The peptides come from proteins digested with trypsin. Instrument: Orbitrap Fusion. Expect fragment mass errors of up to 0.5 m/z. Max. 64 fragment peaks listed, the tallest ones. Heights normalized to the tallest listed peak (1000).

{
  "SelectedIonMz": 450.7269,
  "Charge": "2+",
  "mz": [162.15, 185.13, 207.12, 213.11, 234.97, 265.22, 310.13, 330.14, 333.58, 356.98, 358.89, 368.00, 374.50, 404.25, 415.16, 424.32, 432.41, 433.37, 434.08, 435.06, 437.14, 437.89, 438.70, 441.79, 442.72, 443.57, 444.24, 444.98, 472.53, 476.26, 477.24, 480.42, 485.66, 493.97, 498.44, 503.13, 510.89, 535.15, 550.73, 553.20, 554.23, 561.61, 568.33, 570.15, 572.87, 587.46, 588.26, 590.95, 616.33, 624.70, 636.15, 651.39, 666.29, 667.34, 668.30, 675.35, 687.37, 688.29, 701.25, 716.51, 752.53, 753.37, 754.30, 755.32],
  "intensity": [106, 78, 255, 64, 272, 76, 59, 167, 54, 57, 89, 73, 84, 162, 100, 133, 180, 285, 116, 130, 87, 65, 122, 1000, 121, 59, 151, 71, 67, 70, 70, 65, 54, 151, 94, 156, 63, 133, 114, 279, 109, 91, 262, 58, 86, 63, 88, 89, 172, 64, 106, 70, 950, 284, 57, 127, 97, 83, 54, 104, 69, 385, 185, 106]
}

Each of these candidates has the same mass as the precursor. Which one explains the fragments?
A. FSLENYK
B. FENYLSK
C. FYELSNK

Choose A, FSLENYK.

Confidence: 99%
Peak annotations: 441.79 parent-H2O++, 666.29 y5+, 753.37 y6+, 667.34 y5+ iso1, 553.20 y4+, 234.97 b2+, 207.12 a2+, 330.14 b3-H2O+, 424.32 y3+, 554.23 y4+ iso1, 477.24 b4+, 310.13 y2+